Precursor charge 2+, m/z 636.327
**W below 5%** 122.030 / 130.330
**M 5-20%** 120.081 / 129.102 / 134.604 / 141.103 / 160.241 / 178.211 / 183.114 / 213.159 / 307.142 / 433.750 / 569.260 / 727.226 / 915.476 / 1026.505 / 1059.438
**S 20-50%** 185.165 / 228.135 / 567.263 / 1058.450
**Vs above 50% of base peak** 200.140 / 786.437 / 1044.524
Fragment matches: 786.437 y7 | 915.476 y8 | 1044.524 y9 | 228.135 b2 | 129.102 y1-H2O | 1026.505 y9-H2O | 200.140 a2
Top hit: NIEEPVNDTLK, 90%
Formula: C54H90N14O21
Matched intensity: 59%
Bonds covered: 3 of 10
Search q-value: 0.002
Protein match: FK506-binding protein 5-like (LOC113492617, A0A7E5VCI8)
Position in protein: 30-40
Order not shown by the fragments: N1-I2, P5-K11

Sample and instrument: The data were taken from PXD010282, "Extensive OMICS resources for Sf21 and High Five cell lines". The study covers Spodoptera frugiperda and Trichoplusia ni. Experimental condition: strain: High Five; material: cells; extract: tryptic peptides, high pH reversed-phase prefractionated; method: MaxQuant Andromeda peak list, HCD FTMS. Digestion protease: trypsin. These are deconvoluted peaks, so an ion of higher charge, the precursor included, can appear at its 1+ m/z.